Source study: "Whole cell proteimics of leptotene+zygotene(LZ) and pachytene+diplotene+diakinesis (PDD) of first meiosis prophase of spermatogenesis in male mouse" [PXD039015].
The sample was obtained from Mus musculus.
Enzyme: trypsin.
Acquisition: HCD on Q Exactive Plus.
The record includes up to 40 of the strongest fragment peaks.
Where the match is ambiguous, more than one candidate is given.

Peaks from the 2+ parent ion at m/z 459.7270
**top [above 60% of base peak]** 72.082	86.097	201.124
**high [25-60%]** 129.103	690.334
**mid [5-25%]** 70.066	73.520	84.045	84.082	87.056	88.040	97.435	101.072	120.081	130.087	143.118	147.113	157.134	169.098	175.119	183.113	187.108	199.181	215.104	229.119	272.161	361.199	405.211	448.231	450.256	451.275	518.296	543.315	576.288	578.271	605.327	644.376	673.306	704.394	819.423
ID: DLNQSWR
Posterior probability: 99%
Competing matches: none close
Calculated mass: 917.4355 Da | Mass error: +4.3 ppm | Bonds covered: 5 of 6 | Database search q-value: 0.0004 | Residues whose order the peaks leave open: D1-L2
Explained peaks: 175.119 (y1), 361.199 (y2), 448.231 (y3), 576.288 (y4), 690.334 (y5), 229.119 (b2), 673.306 (y5-NH3), 88.040 (a1), 201.124 (a2), 84.045 (imm(Q-NH3)), 86.097 (imm(L/I)), 87.056 (imm(N)), 101.072 (imm(Q))